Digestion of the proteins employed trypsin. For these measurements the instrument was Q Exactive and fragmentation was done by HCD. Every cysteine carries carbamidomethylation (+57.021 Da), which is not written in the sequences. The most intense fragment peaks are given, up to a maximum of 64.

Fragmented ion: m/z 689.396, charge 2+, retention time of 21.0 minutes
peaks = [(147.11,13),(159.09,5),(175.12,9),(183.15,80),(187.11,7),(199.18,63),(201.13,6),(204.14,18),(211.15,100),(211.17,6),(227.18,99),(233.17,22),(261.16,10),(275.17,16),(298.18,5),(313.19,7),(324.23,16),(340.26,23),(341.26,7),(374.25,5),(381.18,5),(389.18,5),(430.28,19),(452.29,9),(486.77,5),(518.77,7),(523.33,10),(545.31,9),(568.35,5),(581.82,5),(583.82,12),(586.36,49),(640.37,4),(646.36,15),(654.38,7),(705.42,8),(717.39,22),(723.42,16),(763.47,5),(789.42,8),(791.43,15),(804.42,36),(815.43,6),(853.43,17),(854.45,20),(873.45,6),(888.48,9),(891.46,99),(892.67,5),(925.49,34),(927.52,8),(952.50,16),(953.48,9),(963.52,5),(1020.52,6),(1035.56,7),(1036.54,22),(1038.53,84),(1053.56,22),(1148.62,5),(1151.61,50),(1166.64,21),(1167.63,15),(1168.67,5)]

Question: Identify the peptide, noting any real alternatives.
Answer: {"LLLFSSATDAAIR": 0.99}

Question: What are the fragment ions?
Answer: y1 175.12 | a2 199.18 | b2 227.18 | internal LF-CO 233.17 | internal LF 261.16 | b3 340.26 | internal LLF 374.25 | y4 430.28 | y5 545.31 | y6 646.36 | y7 717.39 | y8 804.42 | y9-H2O 873.45 | y9 891.46 | y10-H2O 1020.52 | y10 1038.53 | y11 1151.61

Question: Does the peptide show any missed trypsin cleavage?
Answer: None.

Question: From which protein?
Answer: Transducin beta-like protein 3 (TBL3, Q12788), residues 166 to 178.

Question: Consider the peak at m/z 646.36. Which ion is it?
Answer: The ion y6 accounts for m/z 646.36: the last 6 residues (TDAAIR), charge 1+.

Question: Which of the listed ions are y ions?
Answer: y1, y4, y5, y6, y7, y8, y9, y10 and y11.